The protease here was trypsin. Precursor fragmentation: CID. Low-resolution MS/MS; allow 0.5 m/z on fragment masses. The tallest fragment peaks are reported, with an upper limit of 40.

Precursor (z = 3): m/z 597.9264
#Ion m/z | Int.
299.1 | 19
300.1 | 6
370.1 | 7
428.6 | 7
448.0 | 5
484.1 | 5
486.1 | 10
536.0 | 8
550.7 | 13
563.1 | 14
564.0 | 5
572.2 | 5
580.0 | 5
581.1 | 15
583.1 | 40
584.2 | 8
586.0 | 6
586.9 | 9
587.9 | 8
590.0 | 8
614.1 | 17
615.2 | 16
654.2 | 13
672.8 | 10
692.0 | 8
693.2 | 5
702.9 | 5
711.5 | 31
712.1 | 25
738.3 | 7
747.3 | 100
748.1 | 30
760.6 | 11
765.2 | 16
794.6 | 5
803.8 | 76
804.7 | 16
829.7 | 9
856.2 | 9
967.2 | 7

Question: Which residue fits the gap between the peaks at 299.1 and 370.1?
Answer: The interval measures 71.0 and matches alanine (A), residue mass 71.0.

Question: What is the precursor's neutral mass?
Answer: It comes to 1790.757 Da, via (m/z − 1.00728) × 3.

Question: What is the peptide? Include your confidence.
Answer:
* NALADGADKDEEDSEGR (prob. 99%)

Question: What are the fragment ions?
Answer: b3 (299.1), b4 (370.1), b9^2 (428.6), y4 (448.0), b10^2 (486.1), b11^2 (550.7), y5 (563.1), y5 M+1 (564.0), y10-H2O^2 (581.1), y10^2 (590.0), y12^2 (654.2), b13^2 (672.8), y6 (692.0), y6 M+1 (693.2), y13^2 (711.5), y14-H2O^2 (738.3), y14^2 (747.3), y15^2 (803.8), b9 (856.2)